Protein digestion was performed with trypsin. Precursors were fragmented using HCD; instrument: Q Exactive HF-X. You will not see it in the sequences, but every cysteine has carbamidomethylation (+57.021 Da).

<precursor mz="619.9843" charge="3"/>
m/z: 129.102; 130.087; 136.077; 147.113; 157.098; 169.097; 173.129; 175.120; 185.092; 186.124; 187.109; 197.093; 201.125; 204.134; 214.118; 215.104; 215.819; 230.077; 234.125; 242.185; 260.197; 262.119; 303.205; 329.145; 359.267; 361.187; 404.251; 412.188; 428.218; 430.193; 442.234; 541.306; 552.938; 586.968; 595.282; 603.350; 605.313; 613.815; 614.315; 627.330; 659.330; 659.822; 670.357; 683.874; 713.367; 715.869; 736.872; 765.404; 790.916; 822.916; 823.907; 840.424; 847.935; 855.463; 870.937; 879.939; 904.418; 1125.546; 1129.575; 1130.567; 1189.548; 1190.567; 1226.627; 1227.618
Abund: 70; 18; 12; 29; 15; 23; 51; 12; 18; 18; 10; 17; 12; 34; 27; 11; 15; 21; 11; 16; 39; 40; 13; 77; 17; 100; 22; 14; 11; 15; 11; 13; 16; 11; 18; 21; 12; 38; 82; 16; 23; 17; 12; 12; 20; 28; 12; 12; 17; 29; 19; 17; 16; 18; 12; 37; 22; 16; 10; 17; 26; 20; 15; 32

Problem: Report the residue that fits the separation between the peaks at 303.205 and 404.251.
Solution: Measured gap 101.046 versus residue mass 101.048: a match to threonine (T).

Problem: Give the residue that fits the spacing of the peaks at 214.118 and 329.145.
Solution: Spacing 115.027 -> aspartate (D), residue mass 115.027.

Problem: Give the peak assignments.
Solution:
m/z 147.113: y(1) +K
m/z 204.134: y(2) +G
m/z 303.205: y(3) +V
m/z 404.251: y(4) +T
m/z 670.357: y(6) +EH
m/z 904.418: y(8) +SM(ox)
m/z 1189.548: y(11) +GEV
m/z 595.282: y(11)++
m/z 715.869: y(13)++ +LK
m/z 765.404: y(14)++ +V
m/z 822.916: y(15)++ +D
m/z 879.939: y(16)++ +N
m/z 214.118: b(2) +VN
m/z 329.145: b(3) +D
m/z 428.218: b(4) +V
m/z 541.306: b(5) +L
m/z 855.463: b(8) +KGE
m/z 659.330: b(12)++
m/z 129.102: y(1)-H2O
m/z 130.087: y(1)-NH3
m/z 187.109: y(2)-NH3
m/z 840.424: y(8)-CH4SO
m/z 683.874: y(13)-CH4SO++
m/z 790.916: y(15)-CH4SO++
m/z 847.935: y(16)-CH4SO++
m/z 870.937: y(16)-H2O++
m/z 197.093: b(2)-NH3
m/z 186.124: a(2)
m/z 614.315: precursor-NH3+++
m/z 157.098: internal VG
m/z 173.129: internal TV-CO
m/z 201.125: internal TV
m/z 215.104: internal DV
m/z 230.077: internal ND
m/z 242.185: internal LK

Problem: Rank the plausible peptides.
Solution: VNDVLKGEVSM(ox)EHTVGK, confident